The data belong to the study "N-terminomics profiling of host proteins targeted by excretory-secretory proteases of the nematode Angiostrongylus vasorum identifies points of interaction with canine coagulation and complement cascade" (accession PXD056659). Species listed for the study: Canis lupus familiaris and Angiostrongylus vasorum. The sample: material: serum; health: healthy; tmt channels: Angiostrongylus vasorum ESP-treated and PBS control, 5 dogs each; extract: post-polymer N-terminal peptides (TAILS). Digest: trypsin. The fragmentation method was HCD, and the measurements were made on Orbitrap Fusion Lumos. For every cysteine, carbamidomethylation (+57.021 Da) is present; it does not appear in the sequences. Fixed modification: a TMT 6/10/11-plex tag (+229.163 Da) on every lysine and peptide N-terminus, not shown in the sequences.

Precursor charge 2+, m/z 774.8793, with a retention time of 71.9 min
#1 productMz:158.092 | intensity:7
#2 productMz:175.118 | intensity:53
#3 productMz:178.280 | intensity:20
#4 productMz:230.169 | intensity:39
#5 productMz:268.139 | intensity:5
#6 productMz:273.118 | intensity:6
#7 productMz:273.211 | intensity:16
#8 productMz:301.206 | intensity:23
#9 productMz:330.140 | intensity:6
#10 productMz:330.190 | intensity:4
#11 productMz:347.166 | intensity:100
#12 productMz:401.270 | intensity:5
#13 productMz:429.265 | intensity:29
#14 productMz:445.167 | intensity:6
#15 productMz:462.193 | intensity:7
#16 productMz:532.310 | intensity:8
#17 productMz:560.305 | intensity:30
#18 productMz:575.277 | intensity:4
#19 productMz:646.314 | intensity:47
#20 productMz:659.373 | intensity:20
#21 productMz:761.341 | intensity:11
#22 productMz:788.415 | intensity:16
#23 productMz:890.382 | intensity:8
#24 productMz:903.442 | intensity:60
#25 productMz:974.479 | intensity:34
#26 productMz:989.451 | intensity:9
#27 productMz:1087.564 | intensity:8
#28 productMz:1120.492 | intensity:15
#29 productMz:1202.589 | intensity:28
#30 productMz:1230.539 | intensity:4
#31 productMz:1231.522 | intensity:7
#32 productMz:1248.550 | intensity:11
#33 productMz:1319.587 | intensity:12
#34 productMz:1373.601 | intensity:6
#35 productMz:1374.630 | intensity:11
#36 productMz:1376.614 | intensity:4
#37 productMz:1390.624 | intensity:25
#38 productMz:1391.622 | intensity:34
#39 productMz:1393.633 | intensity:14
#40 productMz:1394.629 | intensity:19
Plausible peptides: {"AQMVEDAIDGDR": "99%"}
Mods: only the fixed ones
Elemental formula: C60[13C]4H106N17[15N]O24S
Calculated mass: 1547.7453 Da
Precursor mass error: -0.8 ppm
Matched intensity: 81%
Termini: one end was not made by the enzyme
Order taken from the database: G10-D11
Annotation:
  347.166 y3
  903.442 b6
  175.118 y1
  646.314 y6
  230.169 intact tag
  974.479 b7
  560.305 b3
  429.265 b2
  1202.589 b9
  301.206 b1
  659.373 b4
  788.415 b5
  273.211 a1
  1120.492 y10
  1374.630 b11
  761.341 y7
  1248.550 y11
  989.451 y9
  1087.564 b8
  890.382 y8
  532.310 a3
  1231.522 y11-NH3
  462.193 y4
  158.092 y1-NH3
  445.167 y4-NH3
  273.118 y2-NH3
  330.140 y3-NH3
  401.270 a2
  1230.539 y11-H2O
  575.277 y5